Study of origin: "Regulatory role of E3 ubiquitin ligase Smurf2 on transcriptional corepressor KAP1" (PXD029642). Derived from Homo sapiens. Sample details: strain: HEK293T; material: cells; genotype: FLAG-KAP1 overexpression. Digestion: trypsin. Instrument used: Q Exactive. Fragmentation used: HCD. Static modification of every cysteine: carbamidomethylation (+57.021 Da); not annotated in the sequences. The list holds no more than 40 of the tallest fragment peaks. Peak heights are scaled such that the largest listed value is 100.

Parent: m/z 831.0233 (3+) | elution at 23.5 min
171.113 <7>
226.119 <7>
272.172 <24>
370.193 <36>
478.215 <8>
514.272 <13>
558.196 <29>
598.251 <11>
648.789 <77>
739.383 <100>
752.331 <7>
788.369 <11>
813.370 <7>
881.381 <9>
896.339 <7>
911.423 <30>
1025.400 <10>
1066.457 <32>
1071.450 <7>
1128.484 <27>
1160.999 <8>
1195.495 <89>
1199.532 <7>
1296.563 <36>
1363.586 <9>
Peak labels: 171.113 [b2]; 226.119 [internal PQ]; 272.172 [y2]; 370.193 [y7++]; 514.272 [y5]; 558.196 [internal PAGCGD]; 598.251 [b13++]; 648.789 [y13++]; 739.383 [y7]; 752.331 [b9]; 881.381 [b10]; 911.423 [y9]; 1066.457 [b12]; 1071.450 [y10]; 1128.484 [y11]; 1160.999 [y24++]; 1195.495 [b13]; 1199.532 [y12]; 1296.563 [y13]; 1363.586 [b15]
Sequence: AVGGGSHADEGQEPAGCGDPQGGQPR
Confidence: 0.90
Monoisotopic mass: 2490.0578 Da | Precursor mass error: -3.9 ppm | Explained intensity: 93% | Cleavages seen: 12 of 25 | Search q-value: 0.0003 | Species: Homo sapiens